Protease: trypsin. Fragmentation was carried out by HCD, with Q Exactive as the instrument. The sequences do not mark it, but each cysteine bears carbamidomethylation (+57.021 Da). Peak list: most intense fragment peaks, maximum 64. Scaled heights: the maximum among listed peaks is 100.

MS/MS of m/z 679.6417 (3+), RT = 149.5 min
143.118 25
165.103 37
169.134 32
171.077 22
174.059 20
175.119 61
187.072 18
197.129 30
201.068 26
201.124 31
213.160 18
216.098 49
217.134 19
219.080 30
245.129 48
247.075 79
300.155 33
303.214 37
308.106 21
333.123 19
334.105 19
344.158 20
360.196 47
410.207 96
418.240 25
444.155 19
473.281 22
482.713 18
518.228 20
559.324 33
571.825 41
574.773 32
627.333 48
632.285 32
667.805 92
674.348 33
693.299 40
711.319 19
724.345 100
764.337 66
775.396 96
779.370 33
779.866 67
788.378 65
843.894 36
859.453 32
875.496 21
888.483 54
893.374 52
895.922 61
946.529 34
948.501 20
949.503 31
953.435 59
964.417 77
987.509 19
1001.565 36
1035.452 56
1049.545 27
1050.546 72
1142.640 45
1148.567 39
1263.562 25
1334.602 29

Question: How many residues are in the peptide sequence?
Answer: 18 residues long.

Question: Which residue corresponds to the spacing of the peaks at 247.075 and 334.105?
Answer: Gap 87.030: serine (S), residue mass 87.032.

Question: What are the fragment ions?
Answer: y2 +RK (303.21), y3 +D (418.24), y5 +CD (693.30), y6 +A (764.34), y7 +E (893.37), y8 +A (964.42), y8++ (482.71), y9 +A (1035.45), y9++ (518.23), y10++ +L (574.77), y11 +D (1263.56), y11++ (632.29), y12 +A (1334.60), y12++ (667.81), y13++ +L (724.35), y14++ +Q (788.38), y16++ +SQ (895.92), y17++ +D (953.44), b2 +MD (247.08), b3 +S (334.11), y14-H2O++ (779.37), y14-NH3++ (779.87), y15-NH3++ (843.89), b4-H2O (444.16), a2 (219.08), int AD (187.07), int SQ (216.10), int LAD (300.16), int SQQ (344.16)

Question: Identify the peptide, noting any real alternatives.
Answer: MDSQQLADLAAEACDDRK
Confidence: confident